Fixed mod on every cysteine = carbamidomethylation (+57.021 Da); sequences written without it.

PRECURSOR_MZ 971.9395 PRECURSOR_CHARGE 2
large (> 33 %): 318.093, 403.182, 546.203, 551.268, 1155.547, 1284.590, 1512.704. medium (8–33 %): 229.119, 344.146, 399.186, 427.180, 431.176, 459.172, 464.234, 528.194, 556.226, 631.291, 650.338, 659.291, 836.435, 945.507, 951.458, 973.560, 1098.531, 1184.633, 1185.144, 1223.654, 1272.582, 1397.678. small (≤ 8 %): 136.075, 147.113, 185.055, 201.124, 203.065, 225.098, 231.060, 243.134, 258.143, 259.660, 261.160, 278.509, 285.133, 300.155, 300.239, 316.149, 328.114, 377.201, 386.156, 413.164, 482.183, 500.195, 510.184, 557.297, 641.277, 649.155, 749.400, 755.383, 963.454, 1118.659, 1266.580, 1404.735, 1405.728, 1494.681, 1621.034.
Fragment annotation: {"147.113": "y1", "377.201": "y3", "464.234": "y4", "551.268": "y5", "650.338": "y6", "749.400": "y7", "836.435": "y8", "951.458": "y9", "1098.531": "y10", "1155.547": "y11", "1284.590": "y12", "1397.678": "y13", "1512.704": "y14", "203.065": "b2", "318.093": "b3", "431.176": "b4", "546.203": "b5", "659.291": "b6", "258.143": "y2-H2O", "1266.580": "y12-H2O", "1494.681": "y14-H2O", "185.055": "b2-H2O", "413.164": "b4-H2O", "528.194": "b5-H2O", "641.277": "b6-H2O", "403.182": "a4", "631.291": "a6", "201.124": "DI-CO internal", "229.119": "DI internal", "231.060": "N[Deamidated]D internal", "243.134": "LE internal", "300.155": "LEG internal", "344.146": "N[Deamidated]DI internal", "459.172": "N[Deamidated]DID internal"}
What it could be:
1) SN[Deamidated]DIDLEGFDSVVSSTEK: near certain
Modifications: deamidation on N2; Molecular formula: C81H127N19O36; Monoisotopic mass: 1941.8691 Da; Precursor error: -2.4 ppm; Bonds covered: 15 of 17; Precursor neutral mass: 1941.864 Da

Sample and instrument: The origin of the sample is Homo sapiens. Recorded for this sample: run type: fraction series; strain: MHCC97H; material: cells; health: hepatocellular carcinoma; method: Q Exactive, data-dependent LC-MS/MS; fraction: fraction 21. Fragmentation mode: HCD.